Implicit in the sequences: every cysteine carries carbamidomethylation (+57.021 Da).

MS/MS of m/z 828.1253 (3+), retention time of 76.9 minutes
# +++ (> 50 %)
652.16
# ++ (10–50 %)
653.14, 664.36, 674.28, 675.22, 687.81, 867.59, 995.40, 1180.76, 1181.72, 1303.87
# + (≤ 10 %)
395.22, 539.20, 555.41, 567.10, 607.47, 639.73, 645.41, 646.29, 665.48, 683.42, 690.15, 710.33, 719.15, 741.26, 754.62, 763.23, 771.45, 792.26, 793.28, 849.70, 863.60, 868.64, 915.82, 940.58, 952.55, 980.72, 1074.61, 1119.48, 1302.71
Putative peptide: EVVEPVTILEAPPM[+15.9949]VVVGIVGYR - good
Calculated monoisotopic mass: 2481.3553 Da | Explained intensity: 58% | Backbone bonds with an ion: 11 of 22 | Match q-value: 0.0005 | Protein: Ribosomal protein L13 (TCDM_02783, V5B599) | Protein's organism: Trypanosoma cruzi | Observed mass: 2481.354 Da | Residues the ladder does not order: E1-V6, E10-A11, P13-V16, G21-R23
Fragment ions: 652.16: y12++, 687.81: y13++ or b13++, 1180.76: b11+, 867.59: b8+, 1181.72: b11+ isotope, 995.40: b19++, 664.36: y6+, 868.64: b8+ isotope, 754.62: b7+, 952.55: a9+, 763.23: y7+, 395.22: y3+, 607.47: y5+, 1302.71: y12+, 980.72: b9+, 915.82: y17++, 639.73: b12++

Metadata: Organism: Trypanosoma cruzi Dm28c. Conditions of this sample: strain: Dm28c; treatment: pull-down bait TceIF4AIII. Proteolysis was carried out with trypsin. Note that the instrument was LTQ Orbitrap XL ETD. Fragment tolerance: 0.5 m/z.